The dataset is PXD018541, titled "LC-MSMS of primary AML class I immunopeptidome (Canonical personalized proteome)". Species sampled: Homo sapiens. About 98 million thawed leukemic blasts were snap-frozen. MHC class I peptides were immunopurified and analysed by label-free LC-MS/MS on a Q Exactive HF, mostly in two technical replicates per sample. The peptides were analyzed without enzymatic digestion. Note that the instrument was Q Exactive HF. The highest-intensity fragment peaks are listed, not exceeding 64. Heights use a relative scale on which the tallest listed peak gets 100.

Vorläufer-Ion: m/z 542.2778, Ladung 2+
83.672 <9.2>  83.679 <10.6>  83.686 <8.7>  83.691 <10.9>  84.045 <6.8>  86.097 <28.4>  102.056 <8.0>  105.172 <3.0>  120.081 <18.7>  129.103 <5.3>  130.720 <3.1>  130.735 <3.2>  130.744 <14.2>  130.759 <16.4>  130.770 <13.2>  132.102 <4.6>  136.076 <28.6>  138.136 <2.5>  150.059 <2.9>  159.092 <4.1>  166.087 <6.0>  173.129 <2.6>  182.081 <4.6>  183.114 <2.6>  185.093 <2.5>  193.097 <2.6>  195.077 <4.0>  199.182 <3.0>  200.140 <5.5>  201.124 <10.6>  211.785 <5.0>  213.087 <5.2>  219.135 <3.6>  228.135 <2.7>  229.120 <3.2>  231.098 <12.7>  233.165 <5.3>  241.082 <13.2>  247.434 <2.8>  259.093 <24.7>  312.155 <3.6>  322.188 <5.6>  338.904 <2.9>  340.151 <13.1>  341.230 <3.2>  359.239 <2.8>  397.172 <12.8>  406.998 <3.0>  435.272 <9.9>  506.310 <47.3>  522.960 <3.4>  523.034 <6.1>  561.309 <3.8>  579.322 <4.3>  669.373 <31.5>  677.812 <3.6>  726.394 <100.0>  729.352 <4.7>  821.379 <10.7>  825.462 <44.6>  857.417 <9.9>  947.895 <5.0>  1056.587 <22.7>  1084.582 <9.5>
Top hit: EEVGYAIRF [near certain]
Modifications: none; Elemental formula: C50H74N12O15; Calculated mass: 1082.5397 Da; Mass error: +1.3 ppm; Protein: Pre-mRNA-splicing factor ATP-dependent RNA helicase PRP16 (DHX38, Q92620); Measured neutral mass: 1082.541 Da; Order not shown by the fragments: none
Fragment ions: y(1) = 166.09, y(2) = 322.19, y(3) = 435.27, y(4) = 506.31, y(5) = 669.37, y(6) = 726.39, y(7) = 825.46, b(2) = 259.09, b(2)-H2O = 241.08, b(3)-H2O = 340.15, b(4)-H2O = 397.17, a(1) = 102.06, a(2) = 231.10, int(EV-CO) = 201.12, int(EV) = 229.12, int(AIR) = 341.23, imm E-H2O = 84.05, imm L/I = 86.10, imm F = 120.08, imm Y = 136.08